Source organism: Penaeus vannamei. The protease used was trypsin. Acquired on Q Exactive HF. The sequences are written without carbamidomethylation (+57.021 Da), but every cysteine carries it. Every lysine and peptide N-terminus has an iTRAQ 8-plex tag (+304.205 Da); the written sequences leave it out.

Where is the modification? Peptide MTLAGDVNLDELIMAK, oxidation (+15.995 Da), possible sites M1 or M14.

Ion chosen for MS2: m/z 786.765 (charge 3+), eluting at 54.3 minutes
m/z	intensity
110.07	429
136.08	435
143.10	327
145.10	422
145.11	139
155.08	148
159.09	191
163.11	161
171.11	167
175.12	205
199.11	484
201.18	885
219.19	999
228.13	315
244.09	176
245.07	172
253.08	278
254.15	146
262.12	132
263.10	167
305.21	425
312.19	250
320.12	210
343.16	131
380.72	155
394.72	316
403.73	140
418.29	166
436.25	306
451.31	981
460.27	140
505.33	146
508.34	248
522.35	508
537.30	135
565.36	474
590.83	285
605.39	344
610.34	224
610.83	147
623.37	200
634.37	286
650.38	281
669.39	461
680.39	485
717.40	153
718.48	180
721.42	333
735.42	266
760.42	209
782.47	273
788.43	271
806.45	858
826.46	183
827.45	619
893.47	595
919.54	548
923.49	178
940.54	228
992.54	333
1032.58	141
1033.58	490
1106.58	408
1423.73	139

Ion(s) y3 at 669.39, b6 at 893.47 and b8 at 1106.58: match for M14, no match for M1. The site turns out to be M14: MTLAGDVNLDELIM(ox)AK.

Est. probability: 0.99
Fragment matches:
int. AGD 244.09
int. NLD 343.16
b1 436.25
y1 451.31
y2-NH3 505.33
y2 522.35
b2 537.30
y3-CH4SO 605.39
b3 650.38
y3 669.39
y4-CH4SO 718.48
b4 721.42
b5-H2O 760.42
y4 782.47
b6 893.47
b7 992.54
b8 1106.58